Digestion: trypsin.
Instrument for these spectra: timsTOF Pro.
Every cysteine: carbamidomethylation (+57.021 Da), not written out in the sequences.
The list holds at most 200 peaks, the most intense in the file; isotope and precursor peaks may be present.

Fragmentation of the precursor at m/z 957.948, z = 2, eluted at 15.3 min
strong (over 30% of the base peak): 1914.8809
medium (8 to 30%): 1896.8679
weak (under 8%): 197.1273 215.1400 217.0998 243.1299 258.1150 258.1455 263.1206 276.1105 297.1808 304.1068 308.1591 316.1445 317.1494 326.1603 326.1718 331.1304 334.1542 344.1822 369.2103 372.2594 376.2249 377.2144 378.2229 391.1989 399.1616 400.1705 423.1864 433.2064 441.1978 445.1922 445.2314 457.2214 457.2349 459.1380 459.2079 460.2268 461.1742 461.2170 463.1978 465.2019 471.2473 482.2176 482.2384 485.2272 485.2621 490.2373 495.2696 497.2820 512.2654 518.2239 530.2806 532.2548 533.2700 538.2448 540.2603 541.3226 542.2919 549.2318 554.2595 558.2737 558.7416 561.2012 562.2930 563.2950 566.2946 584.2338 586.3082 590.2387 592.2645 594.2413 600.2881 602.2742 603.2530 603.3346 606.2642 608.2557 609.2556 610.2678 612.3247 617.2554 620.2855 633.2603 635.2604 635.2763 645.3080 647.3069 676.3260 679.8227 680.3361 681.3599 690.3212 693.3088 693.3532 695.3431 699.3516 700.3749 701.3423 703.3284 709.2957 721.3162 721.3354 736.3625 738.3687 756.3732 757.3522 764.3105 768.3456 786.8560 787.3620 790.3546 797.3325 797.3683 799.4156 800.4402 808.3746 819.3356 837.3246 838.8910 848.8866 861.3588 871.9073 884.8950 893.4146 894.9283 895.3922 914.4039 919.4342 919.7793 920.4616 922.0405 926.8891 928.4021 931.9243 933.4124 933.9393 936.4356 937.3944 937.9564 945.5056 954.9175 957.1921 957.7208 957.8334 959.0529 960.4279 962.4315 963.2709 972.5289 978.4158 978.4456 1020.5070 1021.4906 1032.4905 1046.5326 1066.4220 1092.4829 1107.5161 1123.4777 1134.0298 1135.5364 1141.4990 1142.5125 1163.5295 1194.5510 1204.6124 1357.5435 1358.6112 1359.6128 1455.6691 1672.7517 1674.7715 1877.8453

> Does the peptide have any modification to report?
Modifications to report: none.

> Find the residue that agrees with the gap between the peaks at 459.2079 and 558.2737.
Taking the difference yields 99.0658, in agreement with valine (V), residue mass 99.0684.

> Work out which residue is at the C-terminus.
The residue is lysine (K).

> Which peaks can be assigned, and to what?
[(376.2249, "y3+"), (562.2930, "y4+"), (699.3516, "y5+"), (756.3732, "y6+"), (919.4342, "y7+"), (1107.5161, "y9+"), (554.2595, "y9++"), (1194.5510, "y10+"), (1672.7517, "y14+"), (893.4146, "y15++"), (243.1299, "b2+"), (344.1822, "b3+"), (459.2079, "b4+"), (558.2737, "b5+"), (721.3354, "b6+"), (808.3746, "b7+"), (895.3922, "b8+"), (884.8950, "b15++"), (258.1455, "y2-NH3+"), (738.3687, "y6-H2O+"), (326.1718, "b3-H2O+"), (441.1978, "b4-H2O+"), (540.2603, "b5-H2O+"), (703.3284, "b6-H2O+"), (790.3546, "b7-H2O+"), (978.4456, "b9-H2O+"), (1141.4990, "b10-H2O+"), (215.1400, "a2+"), (530.2806, "a5+"), (1914.8809, "p+"), (563.2950, "y4+ M+1"), (1142.5125, "b10-H2O+ M+1")]

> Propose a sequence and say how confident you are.
EITDVYSSTYGHWTQK, 99%